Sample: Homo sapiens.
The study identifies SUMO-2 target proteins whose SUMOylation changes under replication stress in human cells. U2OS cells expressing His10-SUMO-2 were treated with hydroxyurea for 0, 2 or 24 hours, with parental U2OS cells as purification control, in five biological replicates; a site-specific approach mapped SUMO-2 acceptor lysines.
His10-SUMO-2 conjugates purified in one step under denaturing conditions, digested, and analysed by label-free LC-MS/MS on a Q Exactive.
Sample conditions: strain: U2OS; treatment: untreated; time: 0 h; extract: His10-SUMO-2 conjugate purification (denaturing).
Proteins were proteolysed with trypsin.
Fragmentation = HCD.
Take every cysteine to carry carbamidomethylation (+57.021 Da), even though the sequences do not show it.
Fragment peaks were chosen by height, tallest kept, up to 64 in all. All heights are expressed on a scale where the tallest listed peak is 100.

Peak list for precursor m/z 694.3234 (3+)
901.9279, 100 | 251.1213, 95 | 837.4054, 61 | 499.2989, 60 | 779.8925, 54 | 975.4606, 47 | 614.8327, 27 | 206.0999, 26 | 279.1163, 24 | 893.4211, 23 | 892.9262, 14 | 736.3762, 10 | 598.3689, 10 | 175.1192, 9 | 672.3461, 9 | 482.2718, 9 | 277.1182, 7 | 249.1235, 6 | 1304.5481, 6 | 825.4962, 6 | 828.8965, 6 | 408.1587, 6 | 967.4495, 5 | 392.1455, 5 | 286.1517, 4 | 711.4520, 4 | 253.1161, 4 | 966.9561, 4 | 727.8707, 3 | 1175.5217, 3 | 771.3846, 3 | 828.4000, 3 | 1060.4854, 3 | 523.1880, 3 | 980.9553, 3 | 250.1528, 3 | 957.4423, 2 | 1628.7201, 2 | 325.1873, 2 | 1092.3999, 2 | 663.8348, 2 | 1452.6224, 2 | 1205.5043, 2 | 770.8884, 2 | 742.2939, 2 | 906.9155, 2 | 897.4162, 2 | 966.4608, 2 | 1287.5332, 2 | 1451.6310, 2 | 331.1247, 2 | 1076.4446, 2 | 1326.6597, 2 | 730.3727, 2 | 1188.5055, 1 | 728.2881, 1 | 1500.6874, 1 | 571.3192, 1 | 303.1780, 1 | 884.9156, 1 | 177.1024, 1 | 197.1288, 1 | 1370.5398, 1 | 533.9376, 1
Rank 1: MFEDSQDSCRNLVPVQR [almost certain]
Modified residues: only the fixed ones
Calculated monoisotopic mass: 2079.9466 Da
Bond coverage: 14 of 16
Organism: Homo sapiens
Order not shown by the fragments: C9-R10, P14-V15
Matched peaks:
901.9279, 100 = y15^2 | 251.1213, 95 = a2 | 837.4054, 61 = y14^2 | 499.2989, 60 = y4 | 779.8925, 54 = y13^2 | 975.4606, 47 = y16^2 | 614.8327, 27 = y10^2 | 206.0999, 26 = ? | 279.1163, 24 = b2 | 893.4211, 23 = y15-NH3^2 | 892.9262, 14 = y15-H2O^2 | 736.3762, 10 = y12^2 | 598.3689, 10 = y5 | 175.1192, 9 = y1 | 672.3461, 9 = y11^2 | 482.2718, 9 = y4-NH3 | 277.1182, 7 = int FE | 249.1235, 6 = int FE-CO | 1304.5481, 6 = ? | 825.4962, 6 = y7 | 828.8965, 6 = y14-NH3^2 | 408.1587, 6 = b3 | 967.4495, 5 = y16-NH3^2 isotope | 392.1455, 5 = int FED | 286.1517, 4 = y2-NH3 | 711.4520, 4 = y6 | 253.1161, 4 = ? | 966.9561, 4 = y16-NH3^2 | 727.8707, 3 = ? | 1175.5217, 3 = ? | 771.3846, 3 = y13-NH3^2 | 828.4000, 3 = y14-H2O^2 | 1060.4854, 3 = ? | 523.1880, 3 = b4 | 980.9553, 3 = ? | 250.1528, 3 = y4^2 | 957.4423, 2 = ? | 1628.7201, 2 = ? | 325.1873, 2 = int PVQ | 1092.3999, 2 = ? | 663.8348, 2 = y11-NH3^2 | 1452.6224, 2 = ? | 1205.5043, 2 = ? | 770.8884, 2 = y13-H2O^2 | 742.2939, 2 = ? | 906.9155, 2 = ? | 897.4162, 2 = ? | 966.4608, 2 = y16-H2O^2 | 1287.5332, 2 = ? | 1451.6310, 2 = ? | 331.1247, 2 = int DSQ | 1076.4446, 2 = ? | 1326.6597, 2 = y11-NH3 | 730.3727, 2 = ? | 1188.5055, 1 = ? | 728.2881, 1 = ? | 1500.6874, 1 = ? | 571.3192, 1 = y9^2 | 303.1780, 1 = y2 | 884.9156, 1 = ? | 177.1024, 1 = ? | 197.1288, 1 = int VP | 1370.5398, 1 = ? | 533.9376, 1 = ?